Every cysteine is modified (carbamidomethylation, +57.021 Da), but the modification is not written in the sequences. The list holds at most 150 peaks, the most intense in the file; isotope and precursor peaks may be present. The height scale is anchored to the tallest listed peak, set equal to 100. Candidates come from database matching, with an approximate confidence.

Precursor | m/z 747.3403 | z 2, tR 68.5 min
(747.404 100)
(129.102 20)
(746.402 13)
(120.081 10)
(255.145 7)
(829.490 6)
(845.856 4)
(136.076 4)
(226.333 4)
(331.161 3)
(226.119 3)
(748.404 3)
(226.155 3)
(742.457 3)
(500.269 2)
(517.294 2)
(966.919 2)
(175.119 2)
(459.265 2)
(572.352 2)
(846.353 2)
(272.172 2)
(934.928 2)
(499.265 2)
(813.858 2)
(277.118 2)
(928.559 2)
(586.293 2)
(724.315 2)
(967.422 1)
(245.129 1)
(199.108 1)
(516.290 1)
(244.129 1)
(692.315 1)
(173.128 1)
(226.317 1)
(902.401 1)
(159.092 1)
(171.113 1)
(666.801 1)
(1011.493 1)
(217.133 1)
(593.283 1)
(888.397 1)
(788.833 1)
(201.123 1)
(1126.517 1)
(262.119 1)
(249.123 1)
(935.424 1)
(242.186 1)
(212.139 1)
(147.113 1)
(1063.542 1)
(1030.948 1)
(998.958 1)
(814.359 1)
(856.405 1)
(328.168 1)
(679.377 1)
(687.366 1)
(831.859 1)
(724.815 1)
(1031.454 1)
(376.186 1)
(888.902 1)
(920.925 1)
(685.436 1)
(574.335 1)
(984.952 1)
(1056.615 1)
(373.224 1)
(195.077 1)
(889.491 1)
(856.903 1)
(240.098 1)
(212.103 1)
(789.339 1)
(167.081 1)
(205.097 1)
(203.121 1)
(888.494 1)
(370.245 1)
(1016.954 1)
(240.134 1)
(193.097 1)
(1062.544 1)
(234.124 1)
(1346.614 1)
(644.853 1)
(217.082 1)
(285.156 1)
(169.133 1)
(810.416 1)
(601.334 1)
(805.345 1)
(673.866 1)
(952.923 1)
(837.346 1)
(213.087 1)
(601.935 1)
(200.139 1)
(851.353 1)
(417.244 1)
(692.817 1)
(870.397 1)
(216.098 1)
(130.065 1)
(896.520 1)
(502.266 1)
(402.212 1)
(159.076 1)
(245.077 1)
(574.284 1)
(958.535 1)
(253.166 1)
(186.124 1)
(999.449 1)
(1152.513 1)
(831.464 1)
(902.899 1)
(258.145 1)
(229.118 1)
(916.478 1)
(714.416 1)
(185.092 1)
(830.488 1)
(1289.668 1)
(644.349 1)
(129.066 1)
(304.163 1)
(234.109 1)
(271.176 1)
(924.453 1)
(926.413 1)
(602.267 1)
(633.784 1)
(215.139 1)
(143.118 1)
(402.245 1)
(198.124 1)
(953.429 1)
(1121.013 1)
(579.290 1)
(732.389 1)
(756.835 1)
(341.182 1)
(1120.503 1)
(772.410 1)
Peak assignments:
immonium F 120.08
immonium Y 136.08
y1 175.12
b2 205.10
y2 304.16
y3 417.24
y5 679.38
y6 810.42
y7 924.45
y8 1011.49
y9 1126.52
y11 1346.61
Candidates, best first:
* FGYDSNMYVLER (prob. 0.90)
Molecular formula: C67H96N16O21S; Monoisotopic mass: 1492.6657 Da; Precursor error: +0.3 ppm; Cleavages seen: 10 of 11; Protein's organism: Rattus norvegicus; Order not fixed by the main ion series: Y8-V9

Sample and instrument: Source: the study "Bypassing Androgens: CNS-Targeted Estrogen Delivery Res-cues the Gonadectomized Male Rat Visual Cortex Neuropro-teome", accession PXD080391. Sample species: Rattus norvegicus. Experimental condition: strain: Brown Norway; material: visual cortex; treatment: orchiectomy. Proteins were proteolysed with trypsin. Data acquired on Orbitrap Exploris 480.